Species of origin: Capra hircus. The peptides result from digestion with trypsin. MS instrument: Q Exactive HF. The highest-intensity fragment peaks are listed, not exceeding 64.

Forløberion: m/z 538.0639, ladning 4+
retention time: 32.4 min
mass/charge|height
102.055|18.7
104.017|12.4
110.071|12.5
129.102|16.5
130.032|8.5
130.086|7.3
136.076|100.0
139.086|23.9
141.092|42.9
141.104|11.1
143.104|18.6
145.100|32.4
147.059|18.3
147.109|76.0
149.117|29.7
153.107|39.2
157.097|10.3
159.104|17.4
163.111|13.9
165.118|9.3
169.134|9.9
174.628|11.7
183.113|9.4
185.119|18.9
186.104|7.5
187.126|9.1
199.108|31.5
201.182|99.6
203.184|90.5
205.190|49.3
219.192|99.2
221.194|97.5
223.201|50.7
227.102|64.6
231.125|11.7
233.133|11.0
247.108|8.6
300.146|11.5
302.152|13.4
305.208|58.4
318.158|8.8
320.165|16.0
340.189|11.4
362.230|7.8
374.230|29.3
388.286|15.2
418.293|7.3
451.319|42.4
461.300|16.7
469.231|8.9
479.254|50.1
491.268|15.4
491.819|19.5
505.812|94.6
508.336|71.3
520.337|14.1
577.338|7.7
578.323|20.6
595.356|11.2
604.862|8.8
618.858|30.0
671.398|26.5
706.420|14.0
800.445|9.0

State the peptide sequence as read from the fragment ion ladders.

Precursor (4+) at m/z 538.0639: neutral mass 2148.226 Da.

y ladder as read from the C-terminus, with water plus a proton (19.018) as the base:
y1 451.319: +432.301 = K(+304.21)
y2 508.336: +57.017 = G
y3 671.398: +163.062 = Y
y4 800.445: +129.047 = E
Subtract the last y ion from the whole peptide (MH+): 1348.79 = an unresolved gap

b ions: N-terminus first, starting mass one proton (1.007):
b? 479.254: +478.247 = an unresolved gap
b? 578.323: +99.069 = V

Joining the ladders at b 578.323 and y 800.445: 771.47 = an unresolved gap

Result: <gap 478.247>V<gap 771.47>EYGK[iTRAQ8plex], incomplete where a mass is shown.

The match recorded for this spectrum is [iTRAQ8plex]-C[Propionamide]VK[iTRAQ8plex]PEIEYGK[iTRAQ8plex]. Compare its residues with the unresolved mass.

478.247 = [iTRAQ8plex]-C[Propionamide] (calculated 478.252)
771.47 = K[iTRAQ8plex]PEI (calculated 771.480)
Calculated mass 2148.238 Da; observed 2148.226 Da.

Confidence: 0.90
Peak annotations:
102.06: immonium E
136.08: immonium Y
305.21: cleaved tag
451.32: y1
479.25: b1
505.81: b3^2
508.34: y2
578.32: b2
618.86: b5^2
671.40: y3
800.45: y4